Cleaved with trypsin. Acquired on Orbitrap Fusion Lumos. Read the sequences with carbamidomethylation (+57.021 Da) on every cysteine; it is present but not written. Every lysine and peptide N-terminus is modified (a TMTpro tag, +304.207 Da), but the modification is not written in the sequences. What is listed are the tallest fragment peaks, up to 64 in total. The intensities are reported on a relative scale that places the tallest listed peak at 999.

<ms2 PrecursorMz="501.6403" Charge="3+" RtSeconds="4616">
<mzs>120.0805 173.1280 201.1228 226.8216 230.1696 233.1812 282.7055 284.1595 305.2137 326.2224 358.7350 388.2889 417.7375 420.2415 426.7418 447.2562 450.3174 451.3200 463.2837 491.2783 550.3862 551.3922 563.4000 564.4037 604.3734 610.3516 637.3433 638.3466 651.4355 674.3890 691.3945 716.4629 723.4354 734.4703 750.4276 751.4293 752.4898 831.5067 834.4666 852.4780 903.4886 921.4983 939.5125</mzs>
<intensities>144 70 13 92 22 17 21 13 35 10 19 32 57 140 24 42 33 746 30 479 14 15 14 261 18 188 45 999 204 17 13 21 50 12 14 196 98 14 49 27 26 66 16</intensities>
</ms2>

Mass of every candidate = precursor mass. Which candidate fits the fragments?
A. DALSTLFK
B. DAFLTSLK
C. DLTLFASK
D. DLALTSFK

B: DAFLTSLK. The b and y ion matches total 5 for A, 12 for B, 2 for C and 3 for D.

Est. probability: 99%
Labelled peaks: {"b(3)": 638.3466, "y(1)": 451.3200, "b(2)": 491.2783, "y(2)": 564.4037, "y(3)": 651.4355, "b(4)": 751.4293, "a(3)": 610.3516, "immonium F": 120.0805, "b(1)": 420.2415, "y(4)": 752.4898, "int(SL-CO)": 173.1280, "b(6)-H2O": 921.4983, "a(4)": 723.4354, "b(5)-H2O": 834.4666, "tag ion": 305.2137, "a(2)": 463.2837, "b(5)": 852.4780, "y(2) 2+": 282.7055, "b(6)": 939.5125, "int(SL)": 201.1228, "y(4)-H2O": 734.4703, "y(3) 2+": 326.2224}